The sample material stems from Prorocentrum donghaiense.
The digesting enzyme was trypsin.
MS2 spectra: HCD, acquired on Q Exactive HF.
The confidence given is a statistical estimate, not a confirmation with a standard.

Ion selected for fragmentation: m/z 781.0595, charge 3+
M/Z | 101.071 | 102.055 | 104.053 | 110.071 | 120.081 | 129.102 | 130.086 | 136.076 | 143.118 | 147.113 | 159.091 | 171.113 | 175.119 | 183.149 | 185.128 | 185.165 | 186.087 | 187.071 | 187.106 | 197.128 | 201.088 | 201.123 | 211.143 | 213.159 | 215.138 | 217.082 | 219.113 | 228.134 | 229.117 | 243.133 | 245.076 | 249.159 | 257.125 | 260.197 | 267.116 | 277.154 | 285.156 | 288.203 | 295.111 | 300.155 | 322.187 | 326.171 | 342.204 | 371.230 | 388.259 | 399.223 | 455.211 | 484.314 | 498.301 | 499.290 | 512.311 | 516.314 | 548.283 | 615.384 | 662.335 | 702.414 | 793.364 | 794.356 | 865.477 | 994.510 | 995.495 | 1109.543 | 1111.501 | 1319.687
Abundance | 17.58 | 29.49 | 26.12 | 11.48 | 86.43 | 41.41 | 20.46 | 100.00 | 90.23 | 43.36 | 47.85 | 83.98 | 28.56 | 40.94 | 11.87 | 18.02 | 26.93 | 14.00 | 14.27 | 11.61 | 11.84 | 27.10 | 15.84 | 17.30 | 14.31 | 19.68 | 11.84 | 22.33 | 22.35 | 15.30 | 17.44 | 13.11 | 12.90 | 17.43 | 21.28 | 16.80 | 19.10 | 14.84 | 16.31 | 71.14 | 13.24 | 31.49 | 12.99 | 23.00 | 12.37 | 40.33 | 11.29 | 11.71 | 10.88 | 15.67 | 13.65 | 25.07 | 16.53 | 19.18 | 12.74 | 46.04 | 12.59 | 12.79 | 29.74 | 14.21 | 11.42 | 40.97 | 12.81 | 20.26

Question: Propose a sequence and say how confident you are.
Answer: GLEVLYMTDPIDEYSVQQLK
P(correct): 99%

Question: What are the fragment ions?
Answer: imm. Y = 136.076, a2+ = 143.118, b2+ = 171.113, b3+ = 300.155, y6+ = 702.414, y1+ = 147.113, y1-H2O+ = 129.102, y9+ = 1109.543, int. PI-CO = 183.149, b4+ = 399.223, int. DPI = 326.171, y7+ = 865.477, imm. E = 102.055, int. EV-CO = 201.123, imm. M = 104.053, y4+ = 516.314, y3-NH3+ = 371.230, int. EV = 229.117, int. VQ = 228.134, int. YM-CO = 267.116, y1-NH3+ = 130.086, y11+ = 1319.687, int. TD = 217.082, y5+ = 615.384, int. VL-CO = 185.165, imm. Q = 101.071, int. DE = 245.076, y2+ = 260.197, int. VL = 213.159, int. LY = 277.154, int. YM = 295.111, int. PI = 211.143, y4-NH3+ = 499.290, int. LE = 243.133, int. LE-CO = 215.138, int. SV = 187.106, y8+ = 994.510, b5+ = 512.311, int. LY-CO = 249.159, int. LEV = 342.204, int. QQ = 257.125, y3+ = 388.259, a5+ = 484.314, int. PIDE = 455.211, y4-H2O+ = 498.301

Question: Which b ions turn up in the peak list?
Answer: b2, b3, b4 and b5.